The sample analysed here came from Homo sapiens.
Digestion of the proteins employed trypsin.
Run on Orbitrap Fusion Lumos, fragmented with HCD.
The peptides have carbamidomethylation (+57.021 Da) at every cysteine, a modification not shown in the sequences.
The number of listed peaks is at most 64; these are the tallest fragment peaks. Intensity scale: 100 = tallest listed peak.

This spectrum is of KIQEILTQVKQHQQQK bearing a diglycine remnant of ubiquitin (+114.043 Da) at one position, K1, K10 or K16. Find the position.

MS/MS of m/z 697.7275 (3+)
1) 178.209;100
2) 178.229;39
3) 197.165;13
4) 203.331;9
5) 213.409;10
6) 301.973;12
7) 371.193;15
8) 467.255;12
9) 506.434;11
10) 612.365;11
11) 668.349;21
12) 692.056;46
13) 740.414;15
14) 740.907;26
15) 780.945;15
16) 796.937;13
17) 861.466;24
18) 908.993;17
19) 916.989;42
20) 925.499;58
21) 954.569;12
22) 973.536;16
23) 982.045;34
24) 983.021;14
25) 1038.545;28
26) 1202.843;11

y5 at 668.349, b12^2 at 780.945 and b14^2 at 908.993: consistent with K10, not with K16. Placement on K10 fits y14^2 at 925.499, y15^2 at 982.045 and y7 at 1038.545; placement on K1 does not. K10 bears the modification, and the peptide is KIQEILTQVK[GG]QHQQQK.

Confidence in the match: highly likely, 95%
Matched peaks:
- int(IQE), 371.193
- b5, 612.365
- y5, 668.349
- p-NH3^3, 692.056
- y11^2, 740.414
- b12^2, 780.945
- y12^2, 796.937
- y13^2, 861.466
- b14^2, 908.993
- y14-NH3^2, 916.989
- y14^2, 925.499
- b8, 954.569
- y15-NH3^2, 973.536
- y15^2, 982.045
- y7, 1038.545